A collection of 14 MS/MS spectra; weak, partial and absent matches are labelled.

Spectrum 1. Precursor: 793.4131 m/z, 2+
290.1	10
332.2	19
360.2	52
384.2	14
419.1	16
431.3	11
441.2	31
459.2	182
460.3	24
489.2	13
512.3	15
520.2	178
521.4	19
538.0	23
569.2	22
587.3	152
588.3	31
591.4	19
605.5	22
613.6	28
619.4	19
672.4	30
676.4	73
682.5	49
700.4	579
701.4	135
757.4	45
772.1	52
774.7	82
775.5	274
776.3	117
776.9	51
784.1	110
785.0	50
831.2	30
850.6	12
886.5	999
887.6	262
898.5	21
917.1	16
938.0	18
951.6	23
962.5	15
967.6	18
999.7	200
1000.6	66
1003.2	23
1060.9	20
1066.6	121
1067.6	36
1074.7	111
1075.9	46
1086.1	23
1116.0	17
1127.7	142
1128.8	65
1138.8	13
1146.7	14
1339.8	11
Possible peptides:
- [Formyl]-SPFVQIPLGVTEDR (80%)
- anything else (20%)
Peaks accounted for: 520.2 y4+, 676.4 y6+, 886.5 y8+, 999.7 y9+, 1127.7 y10+, 360.2 b3+, 459.2 b4+, 587.3 b5+, 700.4 b6+, 967.6 b9+, 1066.6 b10+, 441.2 b4-H2O+, 569.2 b5-H2O+, 682.5 b6-H2O+, 332.2 a3+, 672.4 a6+, 460.3 b4+ 13C, 521.4 y4+ 13C, 588.3 b5+ 13C, 701.4 b6+ 13C, 887.6 y8+ 13C, 1000.6 y9+ 13C, 1067.6 b10+ 13C, 1128.8 y10+ 13C

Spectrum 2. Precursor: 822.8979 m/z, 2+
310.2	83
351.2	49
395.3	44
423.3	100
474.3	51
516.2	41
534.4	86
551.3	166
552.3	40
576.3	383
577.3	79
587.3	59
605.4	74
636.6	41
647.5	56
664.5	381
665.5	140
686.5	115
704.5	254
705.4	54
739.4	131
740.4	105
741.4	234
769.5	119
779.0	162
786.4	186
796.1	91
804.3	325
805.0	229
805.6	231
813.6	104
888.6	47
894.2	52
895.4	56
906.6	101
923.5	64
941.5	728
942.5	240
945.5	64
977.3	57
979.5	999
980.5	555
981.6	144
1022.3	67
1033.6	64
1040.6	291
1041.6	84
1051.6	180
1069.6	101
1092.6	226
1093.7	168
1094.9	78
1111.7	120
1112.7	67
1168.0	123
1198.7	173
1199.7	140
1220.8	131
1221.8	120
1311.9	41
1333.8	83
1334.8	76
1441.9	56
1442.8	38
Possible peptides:
- DAFLSAVN[Deamidated]SYPQFGK (95%)
Bonds covered: 8 of 14
Peaks accounted for: 351.2 y3+, 576.3 y5+, 739.4 y6+, 941.5 y8+, 1040.6 y9+, 1111.7 y10+, 1198.7 y11+, 1311.9 y12+, 534.4 b5+, 605.4 b6+, 704.5 b7+, 906.6 b9+, 1069.6 b10+, 923.5 y8-H2O+, 647.5 y12-H2O++, 516.2 b5-H2O+, 587.3 b6-H2O+, 686.5 b7-H2O+, 888.6 b9-H2O+, 1051.6 b10-H2O+, 705.4 b7+ 13C, 942.5 y8+ 13C, 1041.6 y9+ 13C, 1112.7 y10+ 13C, 1199.7 y11+ 13C

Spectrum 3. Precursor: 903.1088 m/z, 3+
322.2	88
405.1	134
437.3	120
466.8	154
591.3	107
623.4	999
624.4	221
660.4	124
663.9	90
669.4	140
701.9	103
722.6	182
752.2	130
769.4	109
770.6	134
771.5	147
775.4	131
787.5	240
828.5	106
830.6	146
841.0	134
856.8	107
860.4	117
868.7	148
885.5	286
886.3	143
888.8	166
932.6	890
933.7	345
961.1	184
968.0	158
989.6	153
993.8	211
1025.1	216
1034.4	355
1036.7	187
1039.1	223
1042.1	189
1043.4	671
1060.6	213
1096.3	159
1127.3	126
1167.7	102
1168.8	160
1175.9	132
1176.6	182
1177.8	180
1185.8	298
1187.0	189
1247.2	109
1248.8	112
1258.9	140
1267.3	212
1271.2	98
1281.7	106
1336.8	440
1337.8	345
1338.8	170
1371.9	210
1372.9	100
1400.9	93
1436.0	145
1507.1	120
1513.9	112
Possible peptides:
- ESAEKELN[Deamidated]GILSVC[Carbamidomethyl]DEPLVSVDFR (80%)
- anything else (20%)
Peaks accounted for: 322.2 y2+, 437.3 y3+, 623.4 y5+, 722.6 y6+, 932.6 y8+, 1176.6 y10+, 1336.8 y11+, 1436.0 y12+, 961.1 y17++, 860.4 y23+++, 787.5 b7+, 1185.8 b11+, 1371.9 b13+, 888.8 b16++, 993.8 b18++, 1043.4 b19++, 1267.3 b23++, 885.5 b8-NH3+, 1167.7 b11-H2O+, 1127.3 b21-H2O++, 624.4 y5+ 13C, 933.7 y8+ 13C, 1187.0 b11+ 13C, 1337.8 y11+ 13C, 1372.9 b13+ 13C

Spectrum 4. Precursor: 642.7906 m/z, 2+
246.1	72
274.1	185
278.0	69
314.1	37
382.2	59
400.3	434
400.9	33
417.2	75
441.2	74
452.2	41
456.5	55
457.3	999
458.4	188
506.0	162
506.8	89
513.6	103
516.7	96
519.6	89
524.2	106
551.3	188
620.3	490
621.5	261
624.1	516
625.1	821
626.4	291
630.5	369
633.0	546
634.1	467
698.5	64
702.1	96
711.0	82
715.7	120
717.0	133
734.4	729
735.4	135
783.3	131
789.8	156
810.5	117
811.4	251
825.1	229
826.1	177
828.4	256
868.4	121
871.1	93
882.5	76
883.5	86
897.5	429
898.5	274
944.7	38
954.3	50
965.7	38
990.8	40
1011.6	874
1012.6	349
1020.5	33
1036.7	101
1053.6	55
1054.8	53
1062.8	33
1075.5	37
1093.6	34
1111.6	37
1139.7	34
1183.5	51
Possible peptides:
- SWNYNYGPAGR (99%)
Bonds covered: 7 of 10
Peaks accounted for: 400.3 y4+, 457.3 y5+, 620.3 y6+, 734.4 y7+, 897.5 y8+, 1011.6 y9+, 274.1 b2+, 551.3 b4+, 828.4 b6+, 1053.6 b9+, 382.2 y4-H2O+, 811.4 b6-NH3+, 868.4 b7-NH3+, 1093.6 b10-NH3+, 246.1 a2+, 458.4 y5+ 13C, 621.5 y6+ 13C, 735.4 y7+ 13C, 898.5 y8+ 13C, 1012.6 y9+ 13C

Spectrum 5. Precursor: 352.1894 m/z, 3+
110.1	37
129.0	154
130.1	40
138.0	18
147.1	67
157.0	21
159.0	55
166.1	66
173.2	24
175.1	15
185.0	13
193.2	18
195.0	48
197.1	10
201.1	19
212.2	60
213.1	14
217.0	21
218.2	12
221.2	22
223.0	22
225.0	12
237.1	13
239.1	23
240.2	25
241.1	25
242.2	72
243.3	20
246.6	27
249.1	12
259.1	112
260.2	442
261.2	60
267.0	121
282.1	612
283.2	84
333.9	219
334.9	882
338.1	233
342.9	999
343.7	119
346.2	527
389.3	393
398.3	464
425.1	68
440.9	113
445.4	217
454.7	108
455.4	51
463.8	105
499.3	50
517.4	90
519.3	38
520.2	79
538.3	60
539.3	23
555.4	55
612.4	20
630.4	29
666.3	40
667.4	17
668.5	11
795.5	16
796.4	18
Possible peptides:
- [Formyl]-HGDSLKEIK (90%)
Bonds covered: 7 of 8
Peaks accounted for: 147.1 y1+, 260.2 y2+, 389.3 y3+, 517.4 y4+, 259.1 y4++, 630.4 y5+, 445.4 y8++, 166.1 b1+, 338.1 b3+, 425.1 b4+, 538.3 b5+, 666.3 b6+, 333.9 b6++, 398.3 b7++, 454.7 b8++, 242.2 y2-H2O+, 499.3 y4-H2O+, 520.2 b5-H2O+, 346.2 p-H2O+++, 110.1 Imm-H, 539.3 b5+ 13C, 667.4 b6+ 13C

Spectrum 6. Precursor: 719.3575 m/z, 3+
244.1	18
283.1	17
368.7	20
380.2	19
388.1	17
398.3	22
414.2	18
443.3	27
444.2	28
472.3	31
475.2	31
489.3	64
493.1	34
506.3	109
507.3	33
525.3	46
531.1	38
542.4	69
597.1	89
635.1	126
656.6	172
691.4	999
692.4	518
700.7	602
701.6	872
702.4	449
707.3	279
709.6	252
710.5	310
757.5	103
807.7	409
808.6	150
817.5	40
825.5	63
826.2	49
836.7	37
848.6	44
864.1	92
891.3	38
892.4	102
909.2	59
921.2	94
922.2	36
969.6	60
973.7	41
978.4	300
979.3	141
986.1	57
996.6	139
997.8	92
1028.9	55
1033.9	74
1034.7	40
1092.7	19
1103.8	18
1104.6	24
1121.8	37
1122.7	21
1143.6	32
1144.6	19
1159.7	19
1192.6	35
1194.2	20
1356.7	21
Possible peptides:
- VTNNLTAVIHEAGVTEGC[Carbamidomethyl]NR as its M+1 isotope (99%)
Bonds covered: 9 of 19
Peaks accounted for: 506.3 y4+, 635.1 y5+, 368.7 y6++, 892.4 y8+, 807.7 y15++, 864.1 y16++, 921.2 y17++, 978.4 y18++, 542.4 b5+, 1192.6 b11+, 597.1 b11++, 710.5 b14++, 825.5 b16++, 489.3 y4-NH3+, 817.5 y7-H2O+, 525.3 b5-NH3+, 701.6 b14-H2O++, 507.3 y4+ 13C

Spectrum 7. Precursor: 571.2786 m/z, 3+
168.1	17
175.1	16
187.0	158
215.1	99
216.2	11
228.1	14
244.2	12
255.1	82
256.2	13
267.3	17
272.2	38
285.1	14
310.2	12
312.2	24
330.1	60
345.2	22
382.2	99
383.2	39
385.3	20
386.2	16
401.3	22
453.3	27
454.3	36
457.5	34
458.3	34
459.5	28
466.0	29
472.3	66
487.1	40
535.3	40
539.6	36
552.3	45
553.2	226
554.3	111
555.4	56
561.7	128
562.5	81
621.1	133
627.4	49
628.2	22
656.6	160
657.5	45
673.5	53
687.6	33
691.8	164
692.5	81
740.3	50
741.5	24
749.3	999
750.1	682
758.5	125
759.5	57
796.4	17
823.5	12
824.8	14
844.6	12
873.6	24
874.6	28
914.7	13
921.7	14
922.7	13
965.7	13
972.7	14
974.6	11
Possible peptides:
- DVDAAYM[Oxidation]N[Deamidated]KVELQAK (95%)
Bonds covered: 8 of 14
Peaks accounted for: 687.6 y6+, 466.0 y8++, 539.6 y9++, 621.1 y10++, 656.6 y11++, 691.8 y12++, 749.3 y13++, 215.1 b2+, 330.1 b3+, 401.3 b4+, 472.3 b5+, 627.4 b11++, 187.0 a2+

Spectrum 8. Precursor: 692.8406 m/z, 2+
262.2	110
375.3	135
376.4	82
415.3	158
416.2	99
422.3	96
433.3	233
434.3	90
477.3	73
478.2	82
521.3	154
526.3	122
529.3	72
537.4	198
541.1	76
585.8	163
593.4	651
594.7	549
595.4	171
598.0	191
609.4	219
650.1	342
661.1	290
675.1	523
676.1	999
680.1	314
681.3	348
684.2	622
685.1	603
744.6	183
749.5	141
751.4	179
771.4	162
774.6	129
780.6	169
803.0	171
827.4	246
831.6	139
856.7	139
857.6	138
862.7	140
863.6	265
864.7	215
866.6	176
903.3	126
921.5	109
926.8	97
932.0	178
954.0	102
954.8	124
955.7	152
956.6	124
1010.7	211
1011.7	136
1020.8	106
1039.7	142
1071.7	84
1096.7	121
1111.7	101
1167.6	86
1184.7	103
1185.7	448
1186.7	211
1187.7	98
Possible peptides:
- [Formyl]-GSTTFNVLDFGAK (25%)
- GS[Formyl]TTFNVLDFGAK (10%)
- anything else (65%)
Peaks accounted for (top candidate): 422.3 y4+, 537.4 y5+, 749.5 y7+, 863.6 y8+, 1010.7 y9+, 1111.7 y10+, 375.3 b4+, 1167.6 b11+, 650.1 y6+ or y12++, 684.2 p-H2O++, 1011.7 y9+ 13C

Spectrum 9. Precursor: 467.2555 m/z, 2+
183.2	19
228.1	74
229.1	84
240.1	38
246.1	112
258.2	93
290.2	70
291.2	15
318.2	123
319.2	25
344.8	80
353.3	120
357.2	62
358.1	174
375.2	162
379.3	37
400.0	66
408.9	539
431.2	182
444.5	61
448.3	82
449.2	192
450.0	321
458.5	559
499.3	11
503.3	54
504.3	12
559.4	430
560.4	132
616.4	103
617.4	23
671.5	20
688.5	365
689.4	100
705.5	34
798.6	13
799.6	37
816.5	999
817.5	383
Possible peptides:
- [Carbamidomethyl]-FLLQEQV (70%)
- anything else (30%)
Peaks accounted for: 246.1 y2+, 375.2 y3+, 503.3 y4+, 616.4 y5+, 318.2 b2+, 431.2 b3+, 559.4 b4+, 688.5 b5+, 816.5 b6+, 228.1 y2-H2O+, 357.2 y3-H2O+, 358.1 y3-NH3+, 671.5 b5-NH3+, 799.6 b6-NH3+, 290.2 a2+, 458.5 p-H2O++, 504.3 y4+ 13C, 560.4 b4+ 13C, 617.4 y5+ 13C, 689.4 b5+ 13C, 817.5 b6+ 13C

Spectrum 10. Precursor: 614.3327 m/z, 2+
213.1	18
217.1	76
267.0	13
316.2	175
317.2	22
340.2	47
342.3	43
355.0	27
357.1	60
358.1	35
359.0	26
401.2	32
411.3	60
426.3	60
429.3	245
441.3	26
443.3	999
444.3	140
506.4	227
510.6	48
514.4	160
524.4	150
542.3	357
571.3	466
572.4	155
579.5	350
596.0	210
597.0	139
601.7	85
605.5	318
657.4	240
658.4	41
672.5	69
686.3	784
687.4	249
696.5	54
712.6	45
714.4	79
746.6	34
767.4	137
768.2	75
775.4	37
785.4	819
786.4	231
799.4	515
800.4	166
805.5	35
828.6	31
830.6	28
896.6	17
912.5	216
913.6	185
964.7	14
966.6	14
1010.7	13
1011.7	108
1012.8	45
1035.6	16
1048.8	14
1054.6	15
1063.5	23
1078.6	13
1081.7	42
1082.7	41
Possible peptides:
- SEVLLN[Deamidated]GAPQAK (99%)
Bonds covered: 8 of 11
Peaks accounted for: 443.3 y4+, 514.4 y5+, 571.3 y6+, 686.3 y7+, 799.4 y8+, 912.5 y9+, 1011.7 y10+, 506.4 y10++, 217.1 b2+, 316.2 b3+, 429.3 b4+, 542.3 b5+, 657.4 b6+, 714.4 b7+, 785.4 b8+, 1081.7 b11+, 426.3 y4-NH3+, 411.3 b4-H2O+, 524.4 b5-H2O+, 696.5 b7-H2O+, 767.4 b8-H2O+, 1063.5 b11-H2O+, 401.2 a4+, 605.5 p-H2O++, 444.3 y4+ 13C, 572.4 y6+ 13C, 658.4 b6+ 13C, 687.4 y7+ 13C, 768.2 b8-H2O+ 13C, 786.4 b8+ 13C, 800.4 y8+ 13C, 1012.8 y10+ 13C

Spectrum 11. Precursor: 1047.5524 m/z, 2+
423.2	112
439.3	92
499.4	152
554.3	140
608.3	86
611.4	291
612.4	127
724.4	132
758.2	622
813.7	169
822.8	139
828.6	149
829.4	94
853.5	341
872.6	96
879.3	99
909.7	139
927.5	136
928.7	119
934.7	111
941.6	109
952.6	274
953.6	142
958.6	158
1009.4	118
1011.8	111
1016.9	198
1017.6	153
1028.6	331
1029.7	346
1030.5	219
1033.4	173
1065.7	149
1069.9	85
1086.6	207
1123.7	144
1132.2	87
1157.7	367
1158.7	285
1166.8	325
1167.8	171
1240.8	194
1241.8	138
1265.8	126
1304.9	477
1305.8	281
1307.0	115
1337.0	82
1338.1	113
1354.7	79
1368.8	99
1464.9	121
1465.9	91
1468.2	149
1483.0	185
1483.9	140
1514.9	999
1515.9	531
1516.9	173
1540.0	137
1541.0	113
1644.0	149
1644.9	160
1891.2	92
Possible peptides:
- DSIALEGAAVTLVELGDYTR as its M+1 isotope (90%)
Bonds covered: 11 of 19
Peaks accounted for: 439.3 y3+, 554.3 y4+, 724.4 y6+, 853.5 y7+, 952.6 y8+, 1065.7 y9+, 1166.8 y10+, 1265.8 y11+, 1464.9 y14+, 1891.2 y18+, 828.6 b9+, 927.5 b10+, 1028.6 b11+, 1240.8 b13+, 1483.0 b15+, 1540.0 b16+, 1123.7 b12-H2O+, 611.4 y5+ or b6-H2O+, 829.4 b9+ 13C, 953.6 y8+ 13C, 1167.8 y10+ 13C, 1241.8 b13+ 13C, 1465.9 y14+ 13C, 1483.9 b15+ 13C, 1541.0 b16+ 13C

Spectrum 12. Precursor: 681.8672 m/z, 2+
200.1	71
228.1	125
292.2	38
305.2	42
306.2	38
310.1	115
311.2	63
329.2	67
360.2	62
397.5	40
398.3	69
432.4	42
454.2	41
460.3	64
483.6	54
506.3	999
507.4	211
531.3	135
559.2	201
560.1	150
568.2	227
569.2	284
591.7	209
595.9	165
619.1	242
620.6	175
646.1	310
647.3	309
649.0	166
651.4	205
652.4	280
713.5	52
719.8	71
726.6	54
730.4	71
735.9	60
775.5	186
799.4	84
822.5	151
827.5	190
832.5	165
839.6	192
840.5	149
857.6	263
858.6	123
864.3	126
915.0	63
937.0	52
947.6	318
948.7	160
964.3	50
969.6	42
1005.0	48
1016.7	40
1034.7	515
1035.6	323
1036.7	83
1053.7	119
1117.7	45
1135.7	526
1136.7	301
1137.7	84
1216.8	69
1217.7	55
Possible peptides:
- NLTSN[Deamidated]GVGLPVYK (99%)
Bonds covered: 8 of 12
Peaks accounted for: 310.1 y2+, 506.3 y4+, 775.5 y7+, 832.5 y8+, 947.6 y9+, 1034.7 y10+, 1135.7 y11+, 228.1 b2+, 329.2 b3+, 531.3 b5+, 857.6 b9+, 1053.7 b11+, 1216.8 b12+, 292.2 y2-H2O+, 1016.7 y10-H2O+, 1117.7 y11-H2O+, 398.3 b4-H2O+, 839.6 b9-H2O+, 200.1 a2+, 507.4 y4+ 13C, 858.6 b9+ 13C, 948.7 y9+ 13C, 1035.6 y10+ 13C, 1136.7 y11+ 13C, 1217.7 b12+ 13C

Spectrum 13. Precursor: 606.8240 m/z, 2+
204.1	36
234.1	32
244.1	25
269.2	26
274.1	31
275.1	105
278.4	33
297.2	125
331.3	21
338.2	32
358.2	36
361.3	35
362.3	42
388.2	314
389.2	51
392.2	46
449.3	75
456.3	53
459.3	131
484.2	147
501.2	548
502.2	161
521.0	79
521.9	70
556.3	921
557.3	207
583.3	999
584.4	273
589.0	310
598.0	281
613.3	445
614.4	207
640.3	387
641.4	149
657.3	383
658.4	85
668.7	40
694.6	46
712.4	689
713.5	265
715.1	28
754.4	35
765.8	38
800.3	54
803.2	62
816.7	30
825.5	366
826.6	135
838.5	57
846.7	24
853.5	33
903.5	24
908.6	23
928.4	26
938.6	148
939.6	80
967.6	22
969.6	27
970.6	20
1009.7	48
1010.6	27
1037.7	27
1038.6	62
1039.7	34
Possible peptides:
- [Carbamidomethyl]-GC[Carbamidomethyl]LLVGPPGTGK (90%)
Bonds covered: 8 of 11
Peaks accounted for: 204.1 y2+, 362.3 y4+, 459.3 y5+, 556.3 y6+, 613.3 y7+, 712.4 y8+, 825.5 y9+, 938.6 y10+, 275.1 b2+, 388.2 b3+, 501.2 b4+, 657.3 b6+, 754.4 b7+, 1009.7 b10+, 484.2 b4-NH3+, 1038.6 a11+, 598.0 p-H2O++, 389.2 b3+ 13C, 502.2 b4+ 13C, 557.3 y6+ 13C, 614.4 y7+ 13C, 658.4 b6+ 13C, 713.5 y8+ 13C, 826.6 y9+ 13C, 939.6 y10+ 13C, 1010.6 b10+ 13C

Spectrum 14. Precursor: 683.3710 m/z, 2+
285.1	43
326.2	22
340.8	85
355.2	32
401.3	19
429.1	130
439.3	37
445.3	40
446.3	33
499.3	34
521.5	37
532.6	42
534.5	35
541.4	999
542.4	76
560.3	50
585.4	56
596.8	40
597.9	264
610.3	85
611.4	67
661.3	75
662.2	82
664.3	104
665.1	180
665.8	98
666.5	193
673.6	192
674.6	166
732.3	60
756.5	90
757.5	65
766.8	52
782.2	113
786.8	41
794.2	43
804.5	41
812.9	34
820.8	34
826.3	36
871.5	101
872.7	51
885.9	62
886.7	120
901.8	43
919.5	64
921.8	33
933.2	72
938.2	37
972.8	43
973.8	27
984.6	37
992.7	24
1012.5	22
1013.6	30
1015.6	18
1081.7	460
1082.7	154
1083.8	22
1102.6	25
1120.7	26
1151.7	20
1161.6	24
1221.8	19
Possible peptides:
- GNLPLN[Deamidated]GNPEIVK (90%)
- GNLPLNGN[Deamidated]PEIVK (10%)
Bonds covered: 7 of 12
Peaks accounted for (top candidate): 585.4 y5+, 756.5 y7+, 871.5 y8+, 984.6 y9+, 1081.7 y10+, 541.4 y10++, 597.9 y11++, 285.1 b3+, 610.3 b6+, 1120.7 b11+, 1102.6 b11-H2O+, 872.7 y8+ 13C, 1082.7 y10+ 13C

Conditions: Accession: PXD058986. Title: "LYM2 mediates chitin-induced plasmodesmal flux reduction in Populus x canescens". Taxonomy: Populus tremula x Populus alba. The study asks whether poplar LYM2 paralogs and PcLYM2-2 splice variants are made as proteins and bind chitin. Leaf protein extracts of soil-grown grey poplar were enriched on chitin magnetic beads, and the pull-downs were separated by SDS-PAGE, digested in-gel and analysed by LC-MS/MS; there is no control group. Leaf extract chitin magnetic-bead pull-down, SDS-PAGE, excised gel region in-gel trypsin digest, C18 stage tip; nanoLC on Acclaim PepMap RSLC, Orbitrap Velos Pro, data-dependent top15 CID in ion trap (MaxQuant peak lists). Enzyme: trypsin. Instrument for these spectra: LTQ Orbitrap Velos. Fragments were measured at unit resolution, so match them within 0.5 m/z.